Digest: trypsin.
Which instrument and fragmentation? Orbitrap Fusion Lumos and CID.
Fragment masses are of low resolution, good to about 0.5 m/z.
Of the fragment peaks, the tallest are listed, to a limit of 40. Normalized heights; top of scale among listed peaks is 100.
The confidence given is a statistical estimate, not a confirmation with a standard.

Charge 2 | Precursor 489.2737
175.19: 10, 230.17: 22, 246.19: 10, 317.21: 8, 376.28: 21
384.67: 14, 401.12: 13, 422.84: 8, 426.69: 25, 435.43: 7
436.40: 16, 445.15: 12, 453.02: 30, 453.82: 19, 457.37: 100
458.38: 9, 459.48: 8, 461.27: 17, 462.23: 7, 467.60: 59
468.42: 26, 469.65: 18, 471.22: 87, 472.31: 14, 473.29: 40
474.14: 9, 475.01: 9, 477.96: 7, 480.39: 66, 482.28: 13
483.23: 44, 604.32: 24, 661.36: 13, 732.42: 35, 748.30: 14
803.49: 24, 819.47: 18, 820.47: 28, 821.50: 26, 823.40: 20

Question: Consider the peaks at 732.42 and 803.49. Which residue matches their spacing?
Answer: Spacing 71.07 -> alanine (A), residue mass 71.04.

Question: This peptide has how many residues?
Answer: Residues: 7.

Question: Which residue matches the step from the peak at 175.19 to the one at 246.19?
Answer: Peak-to-peak difference 71.00; matches alanine (A), residue mass 71.04.

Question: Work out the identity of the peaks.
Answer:
y1 175.19
y2 246.19
y6 661.36
b1 317.21
b3 473.29
b5 732.42
b6 803.49
y5 or b4 604.32
parent-H2O 2+ 480.39
b3 13C 474.14

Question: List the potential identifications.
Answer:
1. (+229.16)-SGVMQAR | fairly confident, 95%

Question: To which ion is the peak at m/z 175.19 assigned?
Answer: At m/z 175.19: y1, corresponding to the last residue (R), charge 1+.

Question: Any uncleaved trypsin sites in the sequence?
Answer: None were missed.

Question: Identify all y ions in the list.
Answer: y1, y2 and y6.